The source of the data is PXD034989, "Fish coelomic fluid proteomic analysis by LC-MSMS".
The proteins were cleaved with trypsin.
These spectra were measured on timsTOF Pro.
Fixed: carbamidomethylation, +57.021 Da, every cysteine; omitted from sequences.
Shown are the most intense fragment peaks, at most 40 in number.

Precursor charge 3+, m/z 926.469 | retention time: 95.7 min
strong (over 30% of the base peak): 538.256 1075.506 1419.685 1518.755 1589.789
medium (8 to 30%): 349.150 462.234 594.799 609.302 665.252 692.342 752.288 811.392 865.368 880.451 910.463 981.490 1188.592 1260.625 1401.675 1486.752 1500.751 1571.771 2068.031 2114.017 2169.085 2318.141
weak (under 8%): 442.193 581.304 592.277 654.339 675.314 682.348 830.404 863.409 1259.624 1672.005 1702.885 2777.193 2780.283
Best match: YNALFTPNELQQVALPLLSNEDCK
Reliability: almost certain, 99%
Close rivals: nothing close
Modifications: only the fixed ones
Explained intensity: 81%
Bonds covered: 12 of 23
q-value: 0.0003
Source protein: chymotrypsin (ctrb.3, A0A6P6KIV5)
Protein positions: 166-189
Measured neutral mass: 2776.385 Da
Order not shown by the fragments: Y1-A3, P7-Q11, P16-L17, N20-K24
Identified fragments: b3+ 349.15, TPNE internal 442.19, b4+ 462.23, y9++ 538.26, a5+ 581.30, b5-NH3+ 592.28, y10++ 594.80, b5+ 609.30, PLLSNE internal 654.34, y5+ 665.25, b6-H2O+ 692.34, y6+ 752.29, y7+ 865.37, y9+ 1075.51, y10+ 1188.59, y11+ 1259.62, b12-H2O+ 1401.68, b12+ 1419.69, y13+ 1486.75, b13-H2O+ 1500.75, b13+ 1518.76, b14-H2O+ 1571.77, b14+ 1589.79, b15+ 1702.89, y18+ 2068.03, y19+ 2169.09